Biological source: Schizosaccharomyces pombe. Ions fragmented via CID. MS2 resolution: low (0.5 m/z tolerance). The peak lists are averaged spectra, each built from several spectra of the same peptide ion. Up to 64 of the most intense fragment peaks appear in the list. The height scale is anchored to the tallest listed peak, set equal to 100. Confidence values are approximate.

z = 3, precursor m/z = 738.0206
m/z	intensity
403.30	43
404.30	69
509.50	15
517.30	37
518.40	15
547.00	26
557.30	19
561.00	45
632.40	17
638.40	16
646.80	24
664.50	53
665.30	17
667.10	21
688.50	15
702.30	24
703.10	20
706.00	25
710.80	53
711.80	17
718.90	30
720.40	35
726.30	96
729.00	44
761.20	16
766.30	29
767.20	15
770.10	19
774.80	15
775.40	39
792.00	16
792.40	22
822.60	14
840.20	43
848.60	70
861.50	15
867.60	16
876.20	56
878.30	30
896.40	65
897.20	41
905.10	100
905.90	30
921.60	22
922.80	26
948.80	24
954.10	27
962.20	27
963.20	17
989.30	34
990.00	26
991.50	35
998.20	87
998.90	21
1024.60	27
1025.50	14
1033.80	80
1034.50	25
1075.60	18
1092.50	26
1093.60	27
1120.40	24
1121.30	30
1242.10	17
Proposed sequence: MLASVDM[+15.9949]QLSSNAVSEASLDK
Match confidence: toss-up, 60%
Other contenders: M[+15.9949]LASVDMQLSSNAVSEASLDK [long shot, 30%]
Source protein: Mediator of replication checkpoint protein 1 (mrc1, Q9P7T4)
Identified fragments, assuming the first:
403.30 → b4
517.30 → y10²⁺
547.00 → b10²⁺
561.00 → y11²⁺
848.60 → y8
876.20 → b17²⁺
1024.60 → b20-H2O²⁺
1033.80 → b20²⁺ or y10
1092.50 → b10